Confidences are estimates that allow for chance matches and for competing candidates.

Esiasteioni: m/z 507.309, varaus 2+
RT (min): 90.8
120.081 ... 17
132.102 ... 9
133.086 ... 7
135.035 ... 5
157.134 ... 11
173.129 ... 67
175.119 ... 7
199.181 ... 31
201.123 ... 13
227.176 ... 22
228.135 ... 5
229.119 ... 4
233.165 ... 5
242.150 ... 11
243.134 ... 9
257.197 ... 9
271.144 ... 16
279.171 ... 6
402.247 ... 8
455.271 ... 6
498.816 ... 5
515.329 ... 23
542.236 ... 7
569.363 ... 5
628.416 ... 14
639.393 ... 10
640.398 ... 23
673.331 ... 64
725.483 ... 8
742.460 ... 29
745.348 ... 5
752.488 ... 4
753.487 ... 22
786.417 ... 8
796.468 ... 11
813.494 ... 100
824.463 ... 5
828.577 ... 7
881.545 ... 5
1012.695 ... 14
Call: SIANLINLR
Posterior probability: 0.99
Modifications: none | Monoisotopic mass: 1012.6029 Da | Matched intensity: 52% | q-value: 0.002
Fragment ions:
120.081 ... 17 ?
132.102 ... 9 ?
133.086 ... 7 ?
135.035 ... 5 ?
157.134 ... 11 ?
173.129 ... 67 a2
175.119 ... 7 y1
199.181 ... 31 internal LI-28
201.123 ... 13 b2
227.176 ... 22 internal LI
228.135 ... 5 internal NL
229.119 ... 4 ?
233.165 ... 5 ?
242.150 ... 11 ?
243.134 ... 9 ?
257.197 ... 9 ?
271.144 ... 16 ?
279.171 ... 6 ?
402.247 ... 8 y3
455.271 ... 6 ?
498.816 ... 5 ?
515.329 ... 23 y4
542.236 ... 7 ?
569.363 ... 5 ?
628.416 ... 14 y5
639.393 ... 10 ?
640.398 ... 23 ?
673.331 ... 64 ?
725.483 ... 8 ?
742.460 ... 29 y6
745.348 ... 5 ?
752.488 ... 4 ?
753.487 ... 22 ?
786.417 ... 8 ?
796.468 ... 11 y7-17
813.494 ... 100 y7
824.463 ... 5 ?
828.577 ... 7 ?
881.545 ... 5 ?
1012.695 ... 14 ?

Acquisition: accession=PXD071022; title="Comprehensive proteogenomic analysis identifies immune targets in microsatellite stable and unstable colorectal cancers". The sample analysed here came from Homo sapiens. The sample: material: primary tumor tissue (colon); clinical group: colorectal adenocarcinoma; extract: HLA class I peptides (W6/32 immunoprecipitation). The experiment did not involve protease digestion of the sample. Acquisition was done on Orbitrap Ascend.